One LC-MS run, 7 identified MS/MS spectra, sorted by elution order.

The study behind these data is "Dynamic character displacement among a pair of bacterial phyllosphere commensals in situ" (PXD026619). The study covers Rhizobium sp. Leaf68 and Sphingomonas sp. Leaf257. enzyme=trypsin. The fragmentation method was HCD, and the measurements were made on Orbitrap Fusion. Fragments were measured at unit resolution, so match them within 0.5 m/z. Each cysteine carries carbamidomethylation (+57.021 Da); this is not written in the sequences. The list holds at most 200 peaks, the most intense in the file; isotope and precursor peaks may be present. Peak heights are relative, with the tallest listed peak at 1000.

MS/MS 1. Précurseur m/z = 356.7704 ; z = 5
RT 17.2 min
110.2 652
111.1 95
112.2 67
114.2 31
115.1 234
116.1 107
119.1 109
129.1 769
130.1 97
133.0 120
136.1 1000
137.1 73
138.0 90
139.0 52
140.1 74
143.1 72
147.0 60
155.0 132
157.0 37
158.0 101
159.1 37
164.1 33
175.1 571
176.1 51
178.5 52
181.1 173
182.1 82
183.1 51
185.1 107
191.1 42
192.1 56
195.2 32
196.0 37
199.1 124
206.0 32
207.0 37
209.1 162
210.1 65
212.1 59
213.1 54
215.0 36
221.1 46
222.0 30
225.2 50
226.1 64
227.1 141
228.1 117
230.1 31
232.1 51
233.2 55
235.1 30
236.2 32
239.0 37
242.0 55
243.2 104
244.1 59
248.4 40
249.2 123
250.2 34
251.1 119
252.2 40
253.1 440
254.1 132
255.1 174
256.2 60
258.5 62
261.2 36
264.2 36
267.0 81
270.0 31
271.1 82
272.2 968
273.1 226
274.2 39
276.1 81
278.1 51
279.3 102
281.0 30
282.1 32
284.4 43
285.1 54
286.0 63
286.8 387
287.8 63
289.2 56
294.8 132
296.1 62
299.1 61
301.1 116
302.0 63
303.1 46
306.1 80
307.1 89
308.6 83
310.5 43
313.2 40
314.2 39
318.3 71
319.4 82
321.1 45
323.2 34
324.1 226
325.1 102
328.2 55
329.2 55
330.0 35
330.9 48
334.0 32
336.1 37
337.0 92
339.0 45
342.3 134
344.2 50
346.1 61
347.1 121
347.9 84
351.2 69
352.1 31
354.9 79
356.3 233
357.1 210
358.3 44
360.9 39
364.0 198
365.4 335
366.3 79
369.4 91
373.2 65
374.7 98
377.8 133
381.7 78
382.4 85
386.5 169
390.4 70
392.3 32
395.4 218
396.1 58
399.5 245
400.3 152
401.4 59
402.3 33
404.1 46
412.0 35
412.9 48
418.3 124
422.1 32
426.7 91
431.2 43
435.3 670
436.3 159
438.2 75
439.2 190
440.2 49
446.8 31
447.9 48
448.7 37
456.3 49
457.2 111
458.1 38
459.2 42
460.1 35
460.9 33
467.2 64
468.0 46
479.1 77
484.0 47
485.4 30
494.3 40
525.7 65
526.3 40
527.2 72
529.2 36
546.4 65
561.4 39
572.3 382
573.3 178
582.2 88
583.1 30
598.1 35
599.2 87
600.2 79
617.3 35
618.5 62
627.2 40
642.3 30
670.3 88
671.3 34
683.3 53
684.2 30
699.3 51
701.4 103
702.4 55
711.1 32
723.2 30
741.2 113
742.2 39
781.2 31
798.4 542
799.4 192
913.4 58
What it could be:
1. LKAACDAHDPEHYPR, probability 99%
Peaks accounted for: 110.2 (Imm-H) | 136.1 (Imm-Y) | 158.0 (y1-NH3) | 175.1 (y1) | 255.1 (y2-NH3) | 272.2 (y2) | 286.8 (y4++) | 313.2 (b3) | 365.4 (b7++) | 418.3 (y3-NH3) | 435.3 (y3) | 436.3 (y3 M+1) | 457.2 (y7++) | 572.3 (y4) | 573.3 (y4 M+1) | 701.4 (y5) | 702.4 (y5 M+1) | 798.4 (y6) | 799.4 (y6 M+1) | 913.4 (y7)

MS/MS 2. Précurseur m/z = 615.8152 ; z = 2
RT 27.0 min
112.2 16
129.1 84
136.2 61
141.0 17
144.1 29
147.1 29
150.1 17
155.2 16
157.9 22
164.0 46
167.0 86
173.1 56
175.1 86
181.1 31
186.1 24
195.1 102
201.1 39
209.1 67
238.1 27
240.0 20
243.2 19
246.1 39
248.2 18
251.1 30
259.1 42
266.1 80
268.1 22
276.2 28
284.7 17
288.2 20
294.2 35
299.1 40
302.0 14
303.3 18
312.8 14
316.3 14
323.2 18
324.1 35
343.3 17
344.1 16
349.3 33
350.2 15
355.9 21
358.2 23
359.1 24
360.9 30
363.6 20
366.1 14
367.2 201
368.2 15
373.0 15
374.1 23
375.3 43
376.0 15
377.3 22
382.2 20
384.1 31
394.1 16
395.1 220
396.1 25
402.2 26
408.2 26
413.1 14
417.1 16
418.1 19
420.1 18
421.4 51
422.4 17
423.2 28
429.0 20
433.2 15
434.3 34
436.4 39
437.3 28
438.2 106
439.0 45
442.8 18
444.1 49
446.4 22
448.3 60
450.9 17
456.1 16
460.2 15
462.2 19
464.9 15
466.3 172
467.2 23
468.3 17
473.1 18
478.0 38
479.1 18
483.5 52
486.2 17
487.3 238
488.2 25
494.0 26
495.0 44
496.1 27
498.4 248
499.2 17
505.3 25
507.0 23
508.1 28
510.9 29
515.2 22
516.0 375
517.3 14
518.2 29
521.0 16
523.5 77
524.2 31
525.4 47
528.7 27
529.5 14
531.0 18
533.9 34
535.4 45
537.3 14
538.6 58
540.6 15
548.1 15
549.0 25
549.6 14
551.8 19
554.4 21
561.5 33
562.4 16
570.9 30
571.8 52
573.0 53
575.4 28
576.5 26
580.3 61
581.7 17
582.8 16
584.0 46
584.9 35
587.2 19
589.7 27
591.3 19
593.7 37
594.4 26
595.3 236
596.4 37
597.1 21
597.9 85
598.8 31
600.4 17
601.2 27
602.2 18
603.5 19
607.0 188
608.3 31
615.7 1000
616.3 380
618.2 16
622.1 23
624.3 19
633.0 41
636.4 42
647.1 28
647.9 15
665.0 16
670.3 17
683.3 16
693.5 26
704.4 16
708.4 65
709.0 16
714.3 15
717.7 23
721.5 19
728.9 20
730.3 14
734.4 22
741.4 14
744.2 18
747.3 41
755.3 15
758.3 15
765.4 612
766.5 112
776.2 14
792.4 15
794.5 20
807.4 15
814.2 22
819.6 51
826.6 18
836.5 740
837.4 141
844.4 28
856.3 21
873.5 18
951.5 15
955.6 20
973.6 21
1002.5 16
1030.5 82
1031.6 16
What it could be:
1. AEGHAGLGYVTR, probability 99%
Peaks accounted for: 136.2 (Imm-Y) | 173.1 (a2) | 175.1 (y1) | 201.1 (b2) | 276.2 (y2) | 367.2 (a4) | 375.3 (y3) | 395.1 (b4) | 396.1 (b4 M+1) | 438.2 (a5) | 448.3 (b5-H2O) | 466.3 (b5) | 467.2 (b5 M+1) | 487.3 (y9++) | 516.0 (y10++) | 580.3 (y11++) | 595.3 (y5) | 596.4 (y5 M+1) | 607.0 (p-H2O++) | 636.4 (b7) | 708.4 (y6) | 765.4 (y7) | 766.5 (y7 M+1) | 836.5 (y8) | 837.4 (y8 M+1) | 973.6 (y9) | 1030.5 (y10) | 1031.6 (y10 M+1)

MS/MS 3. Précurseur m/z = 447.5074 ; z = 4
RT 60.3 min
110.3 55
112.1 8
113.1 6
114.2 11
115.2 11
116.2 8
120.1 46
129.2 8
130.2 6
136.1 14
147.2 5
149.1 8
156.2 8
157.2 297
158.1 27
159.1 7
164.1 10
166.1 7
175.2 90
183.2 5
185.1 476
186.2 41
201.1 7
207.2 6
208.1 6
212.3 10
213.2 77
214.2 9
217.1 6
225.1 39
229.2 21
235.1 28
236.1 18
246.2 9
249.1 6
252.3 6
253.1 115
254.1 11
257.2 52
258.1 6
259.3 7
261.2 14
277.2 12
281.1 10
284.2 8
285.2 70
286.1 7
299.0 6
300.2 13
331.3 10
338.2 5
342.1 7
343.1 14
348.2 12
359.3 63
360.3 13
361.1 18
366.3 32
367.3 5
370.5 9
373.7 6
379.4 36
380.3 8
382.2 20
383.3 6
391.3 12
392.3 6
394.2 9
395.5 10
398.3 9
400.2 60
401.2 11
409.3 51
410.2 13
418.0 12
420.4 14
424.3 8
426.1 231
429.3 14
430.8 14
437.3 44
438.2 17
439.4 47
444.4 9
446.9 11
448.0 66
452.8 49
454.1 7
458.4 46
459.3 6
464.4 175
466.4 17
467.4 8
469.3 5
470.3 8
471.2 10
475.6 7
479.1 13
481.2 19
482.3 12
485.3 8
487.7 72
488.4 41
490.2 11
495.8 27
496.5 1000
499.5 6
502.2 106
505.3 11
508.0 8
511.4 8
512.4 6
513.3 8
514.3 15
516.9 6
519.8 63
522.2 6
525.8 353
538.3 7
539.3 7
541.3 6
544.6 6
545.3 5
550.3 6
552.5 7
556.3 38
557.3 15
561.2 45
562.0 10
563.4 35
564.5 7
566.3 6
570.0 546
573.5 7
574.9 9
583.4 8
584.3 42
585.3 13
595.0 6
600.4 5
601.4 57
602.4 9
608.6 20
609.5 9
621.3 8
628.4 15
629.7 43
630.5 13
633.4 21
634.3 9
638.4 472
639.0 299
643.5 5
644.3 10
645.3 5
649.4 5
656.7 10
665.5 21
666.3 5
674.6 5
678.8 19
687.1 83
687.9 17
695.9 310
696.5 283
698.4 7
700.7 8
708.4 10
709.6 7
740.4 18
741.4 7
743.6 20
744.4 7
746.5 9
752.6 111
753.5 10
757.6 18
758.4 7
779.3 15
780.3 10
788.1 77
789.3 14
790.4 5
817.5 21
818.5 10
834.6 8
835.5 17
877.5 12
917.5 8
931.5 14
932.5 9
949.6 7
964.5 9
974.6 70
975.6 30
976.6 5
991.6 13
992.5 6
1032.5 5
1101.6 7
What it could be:
1. VIAIDHFPHRLELAR, probability 99%
Peaks accounted for: 110.3 (Imm-H) | 120.1 (Imm-F) | 157.2 (y1-H2O) | 175.2 (y1) | 185.1 (a2) | 213.2 (b2) | 229.2 (y2-NH3) | 359.3 (y3) | 360.3 (y3 M+1) | 426.1 (y10+++) | 464.4 (y11+++) | 488.4 (y4) | 496.5 (y8++) | 502.2 (y12+++) | 525.8 (y13+++) | 570.0 (y9++) | 584.3 (y5-NH3) | 585.3 (y5-NH3 M+1) | 601.4 (y5) | 602.4 (y5 M+1) | 638.4 (y10++) | 687.1 (y11-H2O++) | 695.9 (y11++) | 752.6 (y12++) | 788.1 (y13++)

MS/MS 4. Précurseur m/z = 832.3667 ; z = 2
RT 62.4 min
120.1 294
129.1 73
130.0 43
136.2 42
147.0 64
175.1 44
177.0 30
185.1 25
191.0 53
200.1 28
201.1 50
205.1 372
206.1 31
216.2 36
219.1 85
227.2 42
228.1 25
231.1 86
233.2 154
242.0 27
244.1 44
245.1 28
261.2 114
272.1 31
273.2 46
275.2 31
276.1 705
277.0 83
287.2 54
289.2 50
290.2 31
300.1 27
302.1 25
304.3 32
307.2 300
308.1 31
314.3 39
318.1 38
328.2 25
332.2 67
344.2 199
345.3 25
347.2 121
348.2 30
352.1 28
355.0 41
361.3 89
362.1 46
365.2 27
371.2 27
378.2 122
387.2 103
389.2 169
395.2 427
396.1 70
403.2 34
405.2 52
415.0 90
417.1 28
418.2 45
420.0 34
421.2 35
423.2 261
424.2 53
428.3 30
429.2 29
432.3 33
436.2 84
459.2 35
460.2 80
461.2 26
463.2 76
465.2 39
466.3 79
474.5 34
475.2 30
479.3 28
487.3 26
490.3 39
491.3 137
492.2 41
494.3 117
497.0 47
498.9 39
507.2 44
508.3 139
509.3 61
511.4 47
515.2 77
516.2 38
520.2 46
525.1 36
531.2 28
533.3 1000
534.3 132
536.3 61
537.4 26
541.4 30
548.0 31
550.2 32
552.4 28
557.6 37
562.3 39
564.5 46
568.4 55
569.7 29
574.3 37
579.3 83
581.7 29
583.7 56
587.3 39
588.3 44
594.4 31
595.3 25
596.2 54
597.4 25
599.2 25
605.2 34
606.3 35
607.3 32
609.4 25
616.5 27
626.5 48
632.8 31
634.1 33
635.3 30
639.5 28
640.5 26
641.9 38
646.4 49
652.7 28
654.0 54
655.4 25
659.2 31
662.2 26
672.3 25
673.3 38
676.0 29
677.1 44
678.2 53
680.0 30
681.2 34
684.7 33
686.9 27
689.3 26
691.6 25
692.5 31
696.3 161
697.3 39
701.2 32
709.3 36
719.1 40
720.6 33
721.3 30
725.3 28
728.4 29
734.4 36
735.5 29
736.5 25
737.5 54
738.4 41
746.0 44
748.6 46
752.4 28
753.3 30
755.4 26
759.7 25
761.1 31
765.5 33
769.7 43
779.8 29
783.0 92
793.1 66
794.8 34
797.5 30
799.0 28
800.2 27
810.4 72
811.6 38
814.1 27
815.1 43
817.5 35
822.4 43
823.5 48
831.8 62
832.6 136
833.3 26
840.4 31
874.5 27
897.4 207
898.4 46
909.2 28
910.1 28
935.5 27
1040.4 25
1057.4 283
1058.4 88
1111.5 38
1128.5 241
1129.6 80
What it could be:
1. FGAFIACSNYPECK, probability 99%
Peaks accounted for: 136.2 (Imm-Y) | 205.1 (b2) | 276.1 (b3) | 307.2 (y2) | 395.2 (a4) | 405.2 (b4-H2O) | 423.2 (b4) | 424.2 (b4 M+1) | 436.2 (y3) | 508.3 (a5) | 533.3 (y4) | 534.3 (y4 M+1) | 536.3 (b5) | 537.4 (b5 M+1) | 579.3 (a6) | 696.3 (y5) | 697.3 (y5 M+1) | 810.4 (y6) | 811.6 (y6 M+1) | 897.4 (y7) | 898.4 (y7 M+1) | 1057.4 (y8) | 1058.4 (y8 M+1) | 1128.5 (y9) | 1129.6 (y9 M+1)

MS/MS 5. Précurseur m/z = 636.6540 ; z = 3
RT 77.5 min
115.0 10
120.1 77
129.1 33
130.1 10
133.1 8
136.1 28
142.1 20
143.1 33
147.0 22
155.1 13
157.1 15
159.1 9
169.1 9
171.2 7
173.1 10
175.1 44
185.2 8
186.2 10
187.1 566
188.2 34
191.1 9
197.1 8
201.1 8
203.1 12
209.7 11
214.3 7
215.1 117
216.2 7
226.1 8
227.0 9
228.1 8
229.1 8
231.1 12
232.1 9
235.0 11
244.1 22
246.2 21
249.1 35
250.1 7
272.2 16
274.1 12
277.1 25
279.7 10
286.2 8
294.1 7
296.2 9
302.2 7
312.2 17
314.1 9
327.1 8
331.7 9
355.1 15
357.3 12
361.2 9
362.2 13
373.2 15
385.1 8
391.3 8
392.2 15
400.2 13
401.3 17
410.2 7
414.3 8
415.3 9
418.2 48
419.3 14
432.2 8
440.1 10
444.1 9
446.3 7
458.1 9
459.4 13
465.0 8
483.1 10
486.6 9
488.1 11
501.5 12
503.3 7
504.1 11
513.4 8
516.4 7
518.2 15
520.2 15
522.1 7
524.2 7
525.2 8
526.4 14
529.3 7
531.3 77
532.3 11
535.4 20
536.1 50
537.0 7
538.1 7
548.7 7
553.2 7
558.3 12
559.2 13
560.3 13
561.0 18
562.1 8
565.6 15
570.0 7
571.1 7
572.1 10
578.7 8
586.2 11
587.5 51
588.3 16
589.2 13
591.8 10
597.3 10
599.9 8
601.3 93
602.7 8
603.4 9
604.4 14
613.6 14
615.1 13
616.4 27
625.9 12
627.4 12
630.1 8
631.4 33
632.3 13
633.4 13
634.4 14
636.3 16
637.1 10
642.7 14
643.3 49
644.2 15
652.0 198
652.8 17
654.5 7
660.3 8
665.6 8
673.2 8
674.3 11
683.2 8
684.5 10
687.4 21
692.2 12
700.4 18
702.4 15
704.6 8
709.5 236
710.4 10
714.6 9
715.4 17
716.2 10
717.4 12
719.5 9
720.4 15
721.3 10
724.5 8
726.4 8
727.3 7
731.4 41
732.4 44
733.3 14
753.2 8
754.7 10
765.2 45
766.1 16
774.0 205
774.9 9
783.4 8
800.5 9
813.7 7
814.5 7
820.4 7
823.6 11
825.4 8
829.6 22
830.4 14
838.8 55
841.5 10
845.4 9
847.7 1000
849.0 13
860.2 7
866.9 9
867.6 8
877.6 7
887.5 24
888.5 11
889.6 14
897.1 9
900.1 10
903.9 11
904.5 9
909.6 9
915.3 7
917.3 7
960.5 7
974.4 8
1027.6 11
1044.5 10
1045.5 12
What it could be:
1. TIFEDQLSQLEADSRR, probability 99%
Peaks accounted for: 120.1 (Imm-F) | 175.1 (y1) | 187.1 (a2) | 215.1 (b2) | 418.2 (y3) | 419.3 (y3 M+1) | 531.3 (y9++) | 652.0 (y11++) | 709.5 (y12++) | 774.0 (y13++) | 847.7 (y14++)

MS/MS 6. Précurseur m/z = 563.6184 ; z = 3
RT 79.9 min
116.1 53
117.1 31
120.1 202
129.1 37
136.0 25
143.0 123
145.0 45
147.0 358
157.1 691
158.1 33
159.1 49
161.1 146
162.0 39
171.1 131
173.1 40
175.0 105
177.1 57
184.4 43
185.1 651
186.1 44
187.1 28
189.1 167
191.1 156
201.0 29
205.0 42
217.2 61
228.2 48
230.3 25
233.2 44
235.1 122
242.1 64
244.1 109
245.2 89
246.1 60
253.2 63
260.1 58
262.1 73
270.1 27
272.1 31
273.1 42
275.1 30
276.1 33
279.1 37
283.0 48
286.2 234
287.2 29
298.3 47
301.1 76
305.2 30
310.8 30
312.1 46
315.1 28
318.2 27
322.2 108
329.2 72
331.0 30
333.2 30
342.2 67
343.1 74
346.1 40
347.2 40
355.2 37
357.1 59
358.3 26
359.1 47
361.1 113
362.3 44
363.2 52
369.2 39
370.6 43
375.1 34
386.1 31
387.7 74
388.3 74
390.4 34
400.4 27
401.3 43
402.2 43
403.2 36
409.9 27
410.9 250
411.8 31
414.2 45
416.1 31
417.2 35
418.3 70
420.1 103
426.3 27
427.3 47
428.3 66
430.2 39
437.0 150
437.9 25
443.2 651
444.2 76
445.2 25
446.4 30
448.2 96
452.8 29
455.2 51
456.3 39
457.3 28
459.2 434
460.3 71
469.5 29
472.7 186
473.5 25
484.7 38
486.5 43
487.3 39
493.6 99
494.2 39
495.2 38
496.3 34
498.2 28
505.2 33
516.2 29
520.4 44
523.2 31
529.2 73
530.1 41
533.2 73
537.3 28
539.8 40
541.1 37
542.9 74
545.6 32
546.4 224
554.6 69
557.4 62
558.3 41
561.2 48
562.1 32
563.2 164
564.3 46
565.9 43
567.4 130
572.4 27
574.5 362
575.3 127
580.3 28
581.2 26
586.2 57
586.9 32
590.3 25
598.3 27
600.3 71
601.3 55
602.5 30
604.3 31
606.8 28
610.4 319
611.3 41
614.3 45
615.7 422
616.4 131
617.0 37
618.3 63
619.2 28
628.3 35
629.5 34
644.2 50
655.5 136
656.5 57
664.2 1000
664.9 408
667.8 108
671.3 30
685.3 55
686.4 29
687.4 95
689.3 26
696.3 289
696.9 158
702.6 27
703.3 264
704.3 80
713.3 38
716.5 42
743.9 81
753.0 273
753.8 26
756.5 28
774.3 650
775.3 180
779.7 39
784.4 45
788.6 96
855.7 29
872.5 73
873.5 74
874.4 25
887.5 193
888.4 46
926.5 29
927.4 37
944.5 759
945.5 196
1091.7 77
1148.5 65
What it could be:
1. LALGDAGFGLAEDHFR, probability 99%
Peaks accounted for: 120.1 (Imm-F) | 157.1 (y1-H2O or a2) | 175.0 (y1) | 185.1 (b2) | 298.3 (b3) | 322.2 (y2) | 355.2 (b4) | 459.2 (y3) | 460.3 (y3 M+1) | 472.7 (y8++) | 546.4 (y9++) | 574.5 (y10++ or y4) | 598.3 (b7) | 610.4 (y11++) | 615.7 (b13++) | 667.8 (y12++) | 687.4 (y13-H2O++) | 696.3 (y13++) | 703.3 (y5) | 704.3 (y5 M+1) | 743.9 (y14-H2O++) | 753.0 (y14++) | 774.3 (y6) | 775.3 (y6 M+1) | 788.6 (y15++) | 887.5 (y7) | 888.4 (y7 M+1) | 944.5 (y8) | 945.5 (y8 M+1) | 1148.5 (y10)

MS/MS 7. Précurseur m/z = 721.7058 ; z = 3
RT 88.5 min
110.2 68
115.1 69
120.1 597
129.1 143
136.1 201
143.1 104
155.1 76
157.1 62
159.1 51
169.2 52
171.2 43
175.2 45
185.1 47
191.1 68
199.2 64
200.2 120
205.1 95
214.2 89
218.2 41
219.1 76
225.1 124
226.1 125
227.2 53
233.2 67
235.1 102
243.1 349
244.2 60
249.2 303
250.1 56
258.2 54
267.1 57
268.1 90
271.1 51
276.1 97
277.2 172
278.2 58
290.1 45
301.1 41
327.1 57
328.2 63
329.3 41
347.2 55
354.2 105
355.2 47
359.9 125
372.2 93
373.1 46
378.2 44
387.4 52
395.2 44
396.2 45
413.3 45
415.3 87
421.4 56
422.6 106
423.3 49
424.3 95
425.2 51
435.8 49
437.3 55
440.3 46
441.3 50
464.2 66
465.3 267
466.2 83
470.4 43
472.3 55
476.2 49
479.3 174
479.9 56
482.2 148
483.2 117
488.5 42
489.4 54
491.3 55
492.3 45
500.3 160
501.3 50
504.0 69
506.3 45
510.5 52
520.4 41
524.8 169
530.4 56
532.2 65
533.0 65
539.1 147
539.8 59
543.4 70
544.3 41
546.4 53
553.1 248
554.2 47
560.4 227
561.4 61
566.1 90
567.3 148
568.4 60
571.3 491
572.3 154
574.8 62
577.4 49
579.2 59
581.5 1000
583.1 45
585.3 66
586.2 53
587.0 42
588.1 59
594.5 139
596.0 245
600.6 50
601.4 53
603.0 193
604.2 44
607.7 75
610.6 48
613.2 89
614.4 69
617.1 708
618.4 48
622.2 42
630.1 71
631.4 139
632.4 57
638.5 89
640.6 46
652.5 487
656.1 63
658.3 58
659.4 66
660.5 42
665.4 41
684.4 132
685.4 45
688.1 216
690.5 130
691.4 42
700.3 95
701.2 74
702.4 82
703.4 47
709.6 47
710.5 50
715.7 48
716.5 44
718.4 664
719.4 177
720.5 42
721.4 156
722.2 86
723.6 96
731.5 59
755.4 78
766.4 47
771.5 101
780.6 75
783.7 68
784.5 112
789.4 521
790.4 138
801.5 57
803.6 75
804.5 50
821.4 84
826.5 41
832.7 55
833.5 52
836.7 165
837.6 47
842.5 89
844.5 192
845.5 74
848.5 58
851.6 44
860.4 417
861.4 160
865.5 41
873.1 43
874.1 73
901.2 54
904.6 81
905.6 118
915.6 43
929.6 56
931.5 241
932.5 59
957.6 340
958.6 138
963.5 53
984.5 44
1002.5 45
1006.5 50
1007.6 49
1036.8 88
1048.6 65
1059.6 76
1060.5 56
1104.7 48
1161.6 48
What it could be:
1. LITHPQPGLFGAAAAFAQEHS, probability 99%
Peaks accounted for: 110.2 (Imm-H) | 120.1 (Imm-F) | 225.1 (y2-H2O) | 243.1 (y2) | 328.2 (b3) | 354.2 (y3-H2O) | 359.9 (y6++) | 372.2 (y3) | 465.3 (b4) | 466.2 (b4 M+1) | 500.3 (y4) | 501.3 (y4 M+1) | 553.1 (b10++) | 571.3 (y5) | 572.3 (y5 M+1) | 581.5 (b11++) | 617.1 (b12++) | 652.5 (b13++) | 684.4 (y20+++) | 688.1 (b14++) | 690.5 (b6) | 691.4 (b6 M+1) | 700.3 (y6-H2O) | 718.4 (y6) | 719.4 (y6 M+1) | 789.4 (y7) | 790.4 (y7 M+1) | 844.5 (b8) | 845.5 (b8 M+1) | 860.4 (y8) | 861.4 (y8 M+1) | 931.5 (y9) | 932.5 (y9 M+1) | 957.6 (b9) | 958.6 (b9 M+1) | 1002.5 (y10) | 1059.6 (y11) | 1060.5 (y11 M+1) | 1104.7 (b10) | 1161.6 (b11)